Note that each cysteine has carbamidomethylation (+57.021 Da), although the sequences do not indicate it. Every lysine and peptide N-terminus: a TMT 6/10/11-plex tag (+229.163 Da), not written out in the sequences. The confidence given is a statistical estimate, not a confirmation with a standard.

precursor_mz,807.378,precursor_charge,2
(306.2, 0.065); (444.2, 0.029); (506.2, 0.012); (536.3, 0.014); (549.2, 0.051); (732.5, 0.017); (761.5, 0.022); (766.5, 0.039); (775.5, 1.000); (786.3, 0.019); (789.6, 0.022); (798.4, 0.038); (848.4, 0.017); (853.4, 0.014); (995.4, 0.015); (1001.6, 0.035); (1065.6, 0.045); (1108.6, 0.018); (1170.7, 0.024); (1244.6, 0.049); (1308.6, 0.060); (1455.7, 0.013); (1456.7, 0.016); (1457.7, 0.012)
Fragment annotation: 306.2 [y2], 549.2 [y4], 766.5 [b4], 798.4 [parent-H2O 2+], 848.4 [y7], 853.4 [b5], 1065.6 [b7], 1108.6 [y9], 1308.6 [b9]
Best hit: M(+15.99)ELFSPDQDMR
Posterior probability: 0.99
Alternative assignments: none found
Modified residues: oxidation on M1
Molecular formula: C65[13C]4H109N16[15N]O23S2
Monoisotopic mass: 1612.7428 Da
Matched intensity: 21%
Backbone bonds with an ion: 5 of 10
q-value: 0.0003
Measured neutral mass: 1612.741 Da
Cleavage: one end was not made by the enzyme

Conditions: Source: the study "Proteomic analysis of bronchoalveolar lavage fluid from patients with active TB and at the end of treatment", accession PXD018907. Source species: Homo sapiens. BALF supernatant filtered, concentrated, albumin/IgG depleted, acetone precipitated, FASP trypsin digestion, TMT 10-plex labelling, pooled, C18 StageTip high-pH fractionation (10 fractions); nanoLC C18, Orbitrap Fusion Lumos, positive DDA SPS-MS3. Sample details: material: bronchoalveolar lavage fluid supernatant; mixed groups: active TB pretreatment and end of treatment in one TMT set; extract: albumin and IgG depleted, C18 StageTip fractionated peptides; fraction: fraction 3. Proteins were cut into peptides with trypsin. Fragmentation: CID; instrument: Orbitrap Fusion Lumos. Low-resolution MS/MS; allow 0.5 m/z on fragment masses.